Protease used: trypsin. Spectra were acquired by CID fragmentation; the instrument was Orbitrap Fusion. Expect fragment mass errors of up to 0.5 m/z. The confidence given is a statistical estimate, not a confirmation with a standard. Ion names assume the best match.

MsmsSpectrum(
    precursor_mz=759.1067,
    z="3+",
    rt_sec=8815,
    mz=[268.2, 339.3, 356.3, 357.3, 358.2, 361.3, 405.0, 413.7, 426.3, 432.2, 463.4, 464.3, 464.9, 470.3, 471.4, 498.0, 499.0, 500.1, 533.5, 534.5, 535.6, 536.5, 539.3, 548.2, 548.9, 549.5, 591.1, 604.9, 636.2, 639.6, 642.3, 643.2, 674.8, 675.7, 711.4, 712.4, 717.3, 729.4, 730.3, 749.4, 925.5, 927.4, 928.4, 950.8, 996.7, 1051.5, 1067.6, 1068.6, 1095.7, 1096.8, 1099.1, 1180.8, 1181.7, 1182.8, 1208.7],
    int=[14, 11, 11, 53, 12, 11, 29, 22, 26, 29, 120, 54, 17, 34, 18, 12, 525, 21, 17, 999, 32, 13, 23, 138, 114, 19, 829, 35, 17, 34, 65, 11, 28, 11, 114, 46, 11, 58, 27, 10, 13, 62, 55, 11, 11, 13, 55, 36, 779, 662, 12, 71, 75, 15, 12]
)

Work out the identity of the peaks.
y9 927.4
y11 1095.7
y11^2 548.2
y12 1208.7
y12^2 604.9
b2 432.2
b4 642.3
b5 729.4
b7^2 463.4
b9 1067.6
b9^2 534.5
b10 1180.8
b10^2 591.1
b11^2 639.6
b12^2 674.8
y11-H2O^2 539.3
b5-H2O 711.4
b4 iso1 643.2
b5-H2O iso1 712.4
b5 iso1 730.3
b9 iso1 1068.6
y11 iso1 1096.8

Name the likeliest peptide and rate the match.
(tmt)-MAPISPVAALPAPLSAEAALR
Conf.: 0.99

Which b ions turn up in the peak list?
b2, b4, b5, b7, b9, b10, b11 and b12.

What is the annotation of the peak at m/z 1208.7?
At m/z 1208.7: y12, corresponding to the last 12 residues (LPAPLSAEAALR), charge 1+.

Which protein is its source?
Aminoacyl-histidine dipeptidase (PAPYR_5756, A0ABQ8UM35), residues 372 to 392.

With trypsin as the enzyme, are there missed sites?
No missed sites.